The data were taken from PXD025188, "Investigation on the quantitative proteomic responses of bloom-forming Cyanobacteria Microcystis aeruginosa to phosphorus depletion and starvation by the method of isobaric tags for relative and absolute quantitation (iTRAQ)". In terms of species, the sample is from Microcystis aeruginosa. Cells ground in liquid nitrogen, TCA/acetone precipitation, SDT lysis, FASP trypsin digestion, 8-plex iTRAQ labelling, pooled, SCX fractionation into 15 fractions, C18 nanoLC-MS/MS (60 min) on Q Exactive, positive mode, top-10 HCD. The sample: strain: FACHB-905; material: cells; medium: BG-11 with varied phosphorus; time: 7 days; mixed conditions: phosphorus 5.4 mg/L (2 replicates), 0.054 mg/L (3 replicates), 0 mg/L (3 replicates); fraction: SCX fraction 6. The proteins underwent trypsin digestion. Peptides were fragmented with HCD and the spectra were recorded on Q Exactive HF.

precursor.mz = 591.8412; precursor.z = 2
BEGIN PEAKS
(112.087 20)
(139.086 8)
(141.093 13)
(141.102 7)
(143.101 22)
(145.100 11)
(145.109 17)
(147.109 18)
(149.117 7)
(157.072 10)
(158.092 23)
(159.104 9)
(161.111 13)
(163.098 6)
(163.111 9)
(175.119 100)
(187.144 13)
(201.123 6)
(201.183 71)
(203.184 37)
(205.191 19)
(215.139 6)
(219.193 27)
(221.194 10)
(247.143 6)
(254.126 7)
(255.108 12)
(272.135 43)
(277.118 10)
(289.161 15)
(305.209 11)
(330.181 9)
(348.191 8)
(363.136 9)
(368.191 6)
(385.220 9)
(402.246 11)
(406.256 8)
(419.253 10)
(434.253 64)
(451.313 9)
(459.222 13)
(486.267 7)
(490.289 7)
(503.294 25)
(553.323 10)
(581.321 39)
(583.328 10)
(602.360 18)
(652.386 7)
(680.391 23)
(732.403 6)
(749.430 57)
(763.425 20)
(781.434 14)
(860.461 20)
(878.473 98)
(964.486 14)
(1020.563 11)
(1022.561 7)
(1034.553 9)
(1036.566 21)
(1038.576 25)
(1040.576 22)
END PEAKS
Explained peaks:
175.119: y(1) +R
289.161: y(2) +N
402.246: y(3) +I
503.294: y(4) +T
602.360: y(5) +V
749.430: y(6) +F
434.253: b(1) +(+304.21)-E
581.321: b(2) +F
680.391: b(3) +V
781.434: b(4) +T
158.092: y(1)-NH3
272.135: y(2)-NH3
385.220: y(3)-NH3
486.267: y(4)-NH3
732.403: y(6)-NH3
763.425: b(4)-H2O
406.256: a(1)
553.323: a(2)
583.328: p-NH3++
187.144: int. TI-CO
201.123: int. VT
215.139: int. TI
247.143: int. FV
330.181: int. FVT-H2O
348.191: int. FVT
112.087: imm. R-NH3
305.209: whole tag
Match: (+304.21)-EFVTINR
P(correct): 0.99
Modified residues: an iTRAQ 8-plex tag on the N-terminus
Calculated mass: 1181.6711 Da
Intensity explained: 48%
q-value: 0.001